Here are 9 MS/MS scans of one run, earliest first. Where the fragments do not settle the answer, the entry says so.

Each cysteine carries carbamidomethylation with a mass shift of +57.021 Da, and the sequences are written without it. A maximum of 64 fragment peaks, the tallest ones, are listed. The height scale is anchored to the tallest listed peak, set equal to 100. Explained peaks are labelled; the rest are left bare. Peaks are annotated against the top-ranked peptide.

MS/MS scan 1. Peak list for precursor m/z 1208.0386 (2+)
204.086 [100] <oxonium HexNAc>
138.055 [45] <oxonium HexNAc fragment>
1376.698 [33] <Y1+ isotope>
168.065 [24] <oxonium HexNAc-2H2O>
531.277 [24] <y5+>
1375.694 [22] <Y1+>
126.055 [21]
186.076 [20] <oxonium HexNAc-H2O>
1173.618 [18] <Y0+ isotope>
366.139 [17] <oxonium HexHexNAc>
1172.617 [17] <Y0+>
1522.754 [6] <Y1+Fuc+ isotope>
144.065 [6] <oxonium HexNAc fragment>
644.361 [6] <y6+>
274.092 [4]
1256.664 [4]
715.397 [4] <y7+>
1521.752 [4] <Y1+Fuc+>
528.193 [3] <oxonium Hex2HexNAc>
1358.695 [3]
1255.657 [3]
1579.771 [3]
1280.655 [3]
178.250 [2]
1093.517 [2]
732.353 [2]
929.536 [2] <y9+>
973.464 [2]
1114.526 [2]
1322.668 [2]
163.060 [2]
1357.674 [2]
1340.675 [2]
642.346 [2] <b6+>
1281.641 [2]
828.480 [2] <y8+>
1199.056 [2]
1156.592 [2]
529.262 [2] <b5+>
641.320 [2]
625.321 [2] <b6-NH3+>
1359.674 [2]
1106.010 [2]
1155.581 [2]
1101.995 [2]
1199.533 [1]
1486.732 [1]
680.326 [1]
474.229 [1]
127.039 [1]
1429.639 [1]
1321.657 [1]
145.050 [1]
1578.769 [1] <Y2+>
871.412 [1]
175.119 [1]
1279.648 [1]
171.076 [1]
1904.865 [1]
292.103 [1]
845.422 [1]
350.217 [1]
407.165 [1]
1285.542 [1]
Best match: NETLALPAESK plus an N-glycan near 1241 Da; its composition is open, taking the precursor as the M+1 isotope peak [probable]

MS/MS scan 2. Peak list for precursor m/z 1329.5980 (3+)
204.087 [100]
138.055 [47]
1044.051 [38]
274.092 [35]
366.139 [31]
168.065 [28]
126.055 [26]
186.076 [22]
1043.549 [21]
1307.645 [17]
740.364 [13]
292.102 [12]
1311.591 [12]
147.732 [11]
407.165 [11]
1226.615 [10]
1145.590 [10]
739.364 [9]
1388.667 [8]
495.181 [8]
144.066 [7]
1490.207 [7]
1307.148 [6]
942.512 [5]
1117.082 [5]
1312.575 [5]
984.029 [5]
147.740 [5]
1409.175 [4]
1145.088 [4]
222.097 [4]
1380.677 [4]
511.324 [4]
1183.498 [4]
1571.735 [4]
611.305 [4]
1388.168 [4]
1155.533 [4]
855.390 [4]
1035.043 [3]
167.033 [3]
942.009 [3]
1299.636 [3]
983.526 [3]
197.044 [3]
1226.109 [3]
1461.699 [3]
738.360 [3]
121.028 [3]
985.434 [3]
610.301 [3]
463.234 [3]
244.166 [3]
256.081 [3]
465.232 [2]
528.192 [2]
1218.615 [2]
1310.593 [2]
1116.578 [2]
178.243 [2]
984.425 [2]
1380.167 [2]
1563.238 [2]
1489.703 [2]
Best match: unidentified

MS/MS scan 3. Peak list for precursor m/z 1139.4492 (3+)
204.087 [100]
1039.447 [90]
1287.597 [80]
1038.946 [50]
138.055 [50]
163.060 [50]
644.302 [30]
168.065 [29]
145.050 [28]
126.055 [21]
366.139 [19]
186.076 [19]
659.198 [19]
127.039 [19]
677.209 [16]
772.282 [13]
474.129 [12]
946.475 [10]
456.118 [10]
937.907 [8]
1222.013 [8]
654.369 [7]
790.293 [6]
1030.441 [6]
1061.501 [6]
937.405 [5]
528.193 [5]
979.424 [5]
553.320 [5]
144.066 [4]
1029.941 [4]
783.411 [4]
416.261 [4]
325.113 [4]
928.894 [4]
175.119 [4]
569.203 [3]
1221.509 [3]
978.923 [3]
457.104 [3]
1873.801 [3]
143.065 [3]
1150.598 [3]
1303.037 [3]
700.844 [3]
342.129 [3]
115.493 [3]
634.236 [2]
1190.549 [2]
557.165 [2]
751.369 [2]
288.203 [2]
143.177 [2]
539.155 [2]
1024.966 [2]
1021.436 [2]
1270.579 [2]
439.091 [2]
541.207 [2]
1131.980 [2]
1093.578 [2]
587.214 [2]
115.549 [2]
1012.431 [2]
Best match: none found

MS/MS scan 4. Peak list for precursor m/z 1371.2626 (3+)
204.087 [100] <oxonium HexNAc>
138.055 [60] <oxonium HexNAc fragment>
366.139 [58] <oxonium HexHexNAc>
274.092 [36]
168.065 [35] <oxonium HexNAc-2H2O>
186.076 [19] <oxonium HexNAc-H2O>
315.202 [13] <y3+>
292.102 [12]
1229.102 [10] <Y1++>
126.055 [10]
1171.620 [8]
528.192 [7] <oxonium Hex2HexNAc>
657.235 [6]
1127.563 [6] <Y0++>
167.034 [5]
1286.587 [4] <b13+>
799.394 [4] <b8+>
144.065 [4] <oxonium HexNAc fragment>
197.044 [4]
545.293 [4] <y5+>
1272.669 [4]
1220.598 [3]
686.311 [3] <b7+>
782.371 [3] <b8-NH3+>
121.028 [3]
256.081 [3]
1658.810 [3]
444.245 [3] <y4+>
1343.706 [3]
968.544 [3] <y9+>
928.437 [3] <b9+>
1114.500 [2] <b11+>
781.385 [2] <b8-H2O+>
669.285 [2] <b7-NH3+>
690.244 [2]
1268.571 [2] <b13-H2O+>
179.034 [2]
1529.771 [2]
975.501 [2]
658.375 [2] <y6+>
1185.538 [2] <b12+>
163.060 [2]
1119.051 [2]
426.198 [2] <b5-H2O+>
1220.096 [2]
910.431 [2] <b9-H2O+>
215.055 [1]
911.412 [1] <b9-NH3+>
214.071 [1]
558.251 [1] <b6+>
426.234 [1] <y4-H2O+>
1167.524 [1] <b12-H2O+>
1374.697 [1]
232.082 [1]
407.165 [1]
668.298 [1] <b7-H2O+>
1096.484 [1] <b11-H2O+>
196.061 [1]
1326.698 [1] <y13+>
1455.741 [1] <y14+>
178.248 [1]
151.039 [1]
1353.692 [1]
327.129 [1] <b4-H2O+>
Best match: ADGTVNQIEGEATPVNLTEPAK carrying about 1858 Da of N-glycan of unsettled composition [probable]

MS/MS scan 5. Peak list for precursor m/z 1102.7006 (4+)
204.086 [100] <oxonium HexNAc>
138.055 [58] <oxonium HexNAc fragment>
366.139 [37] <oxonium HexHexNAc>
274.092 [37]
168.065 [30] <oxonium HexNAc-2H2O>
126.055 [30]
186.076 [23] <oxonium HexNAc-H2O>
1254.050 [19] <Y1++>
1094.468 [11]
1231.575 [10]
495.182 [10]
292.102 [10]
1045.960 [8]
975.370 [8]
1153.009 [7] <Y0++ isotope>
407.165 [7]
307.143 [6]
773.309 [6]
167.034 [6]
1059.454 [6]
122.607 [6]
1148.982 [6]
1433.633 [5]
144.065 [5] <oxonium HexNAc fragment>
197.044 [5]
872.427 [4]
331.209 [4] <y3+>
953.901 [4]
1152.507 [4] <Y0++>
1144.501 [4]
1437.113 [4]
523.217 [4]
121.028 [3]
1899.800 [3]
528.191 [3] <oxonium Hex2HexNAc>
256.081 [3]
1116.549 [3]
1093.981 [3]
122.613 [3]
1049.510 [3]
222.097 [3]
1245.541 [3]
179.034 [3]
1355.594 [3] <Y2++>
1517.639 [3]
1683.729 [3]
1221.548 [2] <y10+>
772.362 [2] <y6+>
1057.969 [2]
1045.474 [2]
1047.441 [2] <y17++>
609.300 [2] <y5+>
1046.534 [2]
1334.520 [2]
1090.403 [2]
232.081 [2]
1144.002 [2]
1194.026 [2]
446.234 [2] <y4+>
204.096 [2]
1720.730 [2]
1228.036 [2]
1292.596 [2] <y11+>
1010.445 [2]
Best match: LPHDCFQNATNSFYYDVGR carrying about 2102 Da of N-glycan of unsettled composition, taking the precursor as the M+2 isotope peak [probable]

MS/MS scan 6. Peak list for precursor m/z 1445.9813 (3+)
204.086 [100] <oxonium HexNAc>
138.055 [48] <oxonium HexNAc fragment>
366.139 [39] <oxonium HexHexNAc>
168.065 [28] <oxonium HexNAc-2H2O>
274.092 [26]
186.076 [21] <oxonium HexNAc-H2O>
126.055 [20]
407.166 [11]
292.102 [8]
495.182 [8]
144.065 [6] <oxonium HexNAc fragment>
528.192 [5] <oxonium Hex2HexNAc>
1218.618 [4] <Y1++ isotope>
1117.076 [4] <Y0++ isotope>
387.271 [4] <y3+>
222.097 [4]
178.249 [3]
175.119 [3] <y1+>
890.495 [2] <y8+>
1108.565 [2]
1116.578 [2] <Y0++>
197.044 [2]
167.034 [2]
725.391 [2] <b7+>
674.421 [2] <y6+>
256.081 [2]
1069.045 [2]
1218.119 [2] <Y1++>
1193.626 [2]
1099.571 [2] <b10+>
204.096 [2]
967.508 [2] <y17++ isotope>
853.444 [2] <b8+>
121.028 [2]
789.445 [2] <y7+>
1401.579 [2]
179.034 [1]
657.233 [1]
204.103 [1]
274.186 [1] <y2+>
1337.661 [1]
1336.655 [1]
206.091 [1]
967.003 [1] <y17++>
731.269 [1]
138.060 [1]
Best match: LDAPTNLQFVNETDSTVLVR, glycosylated (about 2102 Da of glycan, composition uncertain), taking the precursor as the M+2 isotope peak [probable]

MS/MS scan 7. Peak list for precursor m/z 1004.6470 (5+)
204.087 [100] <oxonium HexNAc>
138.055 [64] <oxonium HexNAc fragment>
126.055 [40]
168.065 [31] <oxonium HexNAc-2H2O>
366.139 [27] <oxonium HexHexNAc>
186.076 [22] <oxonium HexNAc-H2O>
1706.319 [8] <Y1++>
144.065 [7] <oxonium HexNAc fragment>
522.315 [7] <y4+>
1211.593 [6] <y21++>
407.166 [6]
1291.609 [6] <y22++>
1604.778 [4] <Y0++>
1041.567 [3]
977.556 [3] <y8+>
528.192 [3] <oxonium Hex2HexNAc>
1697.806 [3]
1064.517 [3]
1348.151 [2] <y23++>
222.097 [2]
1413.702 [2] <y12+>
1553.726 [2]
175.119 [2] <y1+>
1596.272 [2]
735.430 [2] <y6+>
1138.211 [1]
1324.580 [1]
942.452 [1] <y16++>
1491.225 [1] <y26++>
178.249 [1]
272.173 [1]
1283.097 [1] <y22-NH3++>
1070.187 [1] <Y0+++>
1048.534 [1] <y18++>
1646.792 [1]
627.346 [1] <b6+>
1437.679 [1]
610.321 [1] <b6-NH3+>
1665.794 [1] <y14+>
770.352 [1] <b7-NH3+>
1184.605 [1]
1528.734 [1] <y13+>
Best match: INGTQICPNDLVAFHDFSSDLENVPHLR with an N-glycan of about 1810 Da, composition not settled, taking the precursor as the M+1 isotope peak [probable]

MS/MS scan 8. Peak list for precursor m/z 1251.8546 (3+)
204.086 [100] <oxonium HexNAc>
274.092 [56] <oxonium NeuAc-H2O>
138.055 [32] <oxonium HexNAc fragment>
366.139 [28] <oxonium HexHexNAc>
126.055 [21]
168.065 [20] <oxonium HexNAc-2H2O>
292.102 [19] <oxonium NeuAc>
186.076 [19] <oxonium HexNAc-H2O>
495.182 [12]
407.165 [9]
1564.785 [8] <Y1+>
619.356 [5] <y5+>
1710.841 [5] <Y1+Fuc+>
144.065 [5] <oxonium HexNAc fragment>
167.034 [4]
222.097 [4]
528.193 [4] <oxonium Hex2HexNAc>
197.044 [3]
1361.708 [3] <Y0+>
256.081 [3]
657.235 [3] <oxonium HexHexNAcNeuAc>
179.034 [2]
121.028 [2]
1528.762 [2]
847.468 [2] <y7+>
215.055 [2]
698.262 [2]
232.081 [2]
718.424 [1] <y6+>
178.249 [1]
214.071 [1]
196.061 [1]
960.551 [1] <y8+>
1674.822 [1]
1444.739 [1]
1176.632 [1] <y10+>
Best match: N(+2391.86)ASEIEVPFVTR [probable]
Mods: an N-glycan of composition HexNAc5Hex4Fuc1NeuAc2 on N1; Mass error: -3.6 ppm; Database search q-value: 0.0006; Residues the ladder does not order: N1-A2, S3-E4, P8-R12

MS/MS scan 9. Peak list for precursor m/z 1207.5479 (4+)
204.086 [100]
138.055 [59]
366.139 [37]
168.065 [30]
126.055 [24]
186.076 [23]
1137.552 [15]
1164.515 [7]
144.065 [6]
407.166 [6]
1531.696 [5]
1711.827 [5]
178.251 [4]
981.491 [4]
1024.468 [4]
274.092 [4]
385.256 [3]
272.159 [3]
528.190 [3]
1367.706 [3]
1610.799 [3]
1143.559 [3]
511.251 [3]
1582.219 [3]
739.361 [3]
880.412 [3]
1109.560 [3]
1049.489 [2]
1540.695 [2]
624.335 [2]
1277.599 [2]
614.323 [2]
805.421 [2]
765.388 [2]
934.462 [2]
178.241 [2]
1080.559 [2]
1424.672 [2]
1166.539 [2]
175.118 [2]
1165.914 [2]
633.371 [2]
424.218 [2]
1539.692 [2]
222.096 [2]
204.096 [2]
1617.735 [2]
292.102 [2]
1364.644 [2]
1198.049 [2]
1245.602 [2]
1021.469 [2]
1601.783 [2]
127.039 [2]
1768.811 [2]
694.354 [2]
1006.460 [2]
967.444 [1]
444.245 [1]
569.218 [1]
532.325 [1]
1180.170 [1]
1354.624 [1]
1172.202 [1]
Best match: unknown

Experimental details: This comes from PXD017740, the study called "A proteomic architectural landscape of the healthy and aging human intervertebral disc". Origin (species): Homo sapiens. Spatial proteomics of human lumbar intervertebral discs from a young and an aged cadaver, sampling 11 locations (outer and inner annulus fibrosus, nucleus pulposus and transition zone) across three disc levels to build a reference proteome and describe age-related changes. Experimental condition: material: intervertebral disc; extract: 4M guanidine hydrochloride extract, tryptic peptides; fraction: high pH reversed-phase fraction 2. The proteins had been digested by trypsin. Mass spectrometer: Orbitrap Fusion Lumos. Fragmentation method: HCD.